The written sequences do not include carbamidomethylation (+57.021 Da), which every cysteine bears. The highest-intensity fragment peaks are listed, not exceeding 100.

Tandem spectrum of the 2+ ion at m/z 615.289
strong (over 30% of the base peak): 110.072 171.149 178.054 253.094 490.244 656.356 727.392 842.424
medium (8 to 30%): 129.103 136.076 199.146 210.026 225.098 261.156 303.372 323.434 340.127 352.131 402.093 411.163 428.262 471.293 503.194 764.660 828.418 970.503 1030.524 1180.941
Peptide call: YSHDAPMPVGR
Match probability: 99%
Competing matches: -
Mods: none; Elemental formula: C53H80N16O16S; Bonds covered: 5 of 10; Neutral mass: 1228.563 Da; Residues the ladder does not order: Y1-S2, P6-M7, P8-R11
Fragment ions: 110.072: imm. H, 136.076: imm. Y, 225.098: internal-SH, 253.094: internal-HD, 340.127: internal-SHD, 411.163: internal-SHDA, 428.262: y4, 490.244: y9 2+, 503.194: b4, 656.356: y6, 727.392: y7, 842.424: y8

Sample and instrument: The peptides result from digestion with trypsin. Fragmentation was carried out by HCD, with Q Exactive as the instrument.